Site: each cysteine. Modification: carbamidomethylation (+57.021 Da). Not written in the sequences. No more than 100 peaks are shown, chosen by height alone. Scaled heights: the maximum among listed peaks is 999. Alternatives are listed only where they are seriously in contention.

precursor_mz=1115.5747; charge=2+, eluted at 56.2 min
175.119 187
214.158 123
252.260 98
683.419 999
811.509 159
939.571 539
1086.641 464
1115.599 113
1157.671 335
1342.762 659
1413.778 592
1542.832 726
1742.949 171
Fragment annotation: y1+ +R at 175.12; y6+ at 683.42; y7+ +K at 811.51; y9+ +GA at 939.57; y10+ +F at 1086.64; y11+ +A at 1157.67; y13+ +GQ at 1342.76; y14+ +A at 1413.78; y15+ +E at 1542.83; y17+ +TV at 1742.95
Potential peptides:
* GVDSETVEAGQAFGAKPGQILR (0.90)
Modifications: none
Monoisotopic mass: 2229.1390 Da
Explained intensity: 94%
Order taken from the database: G1-E5, T6-V7, G10-Q11, G14-A15, P17-L21

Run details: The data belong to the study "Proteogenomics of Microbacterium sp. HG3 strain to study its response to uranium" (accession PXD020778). Sample from Microbacterium sp. Recorded for this sample: strain: HG3. The digest was prepared with trypsin. What were the spectra measured on? Q Exactive HF.